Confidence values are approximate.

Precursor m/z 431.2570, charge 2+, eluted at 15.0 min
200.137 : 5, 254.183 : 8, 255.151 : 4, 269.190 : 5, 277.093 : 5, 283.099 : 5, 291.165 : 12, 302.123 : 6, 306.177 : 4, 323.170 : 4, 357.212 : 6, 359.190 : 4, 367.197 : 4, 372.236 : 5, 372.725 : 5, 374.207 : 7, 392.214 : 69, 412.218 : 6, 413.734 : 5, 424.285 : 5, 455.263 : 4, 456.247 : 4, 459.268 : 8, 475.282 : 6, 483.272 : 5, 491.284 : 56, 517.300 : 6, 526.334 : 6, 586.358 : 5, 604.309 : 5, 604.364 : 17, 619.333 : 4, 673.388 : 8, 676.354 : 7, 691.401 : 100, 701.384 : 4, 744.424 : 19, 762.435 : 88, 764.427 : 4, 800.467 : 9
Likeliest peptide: VASLVTGSK
Estimated confidence: secure
Elemental formula: C37H68N10O13
Mass error: +3.1 ppm
Matched intensity: 71%
Bonds covered: 6 of 8
Protein: Vitamin B12-dependent ribonucleotide reductase (BruAb1_1048, Q57D87)
Position in protein: 307-315
Organism: Brucella abortus
Neutral mass: 860.499 Da
Residues the ladder does not order: G7-K9
Fragment ions: 691.401: y7, 762.435: y8, 392.214: y4, 491.284: y5, 744.424: y8-H2O, 604.364: y6, 291.165: y3, 673.388: y7-H2O, 374.207: y4-H2O, 586.358: y6-H2O

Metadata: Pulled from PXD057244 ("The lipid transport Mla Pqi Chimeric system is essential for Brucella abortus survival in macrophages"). The analysed material came from Brucella abortus. Peptides were produced with trypsin as the protease. Spectrometer: timsTOF Pro.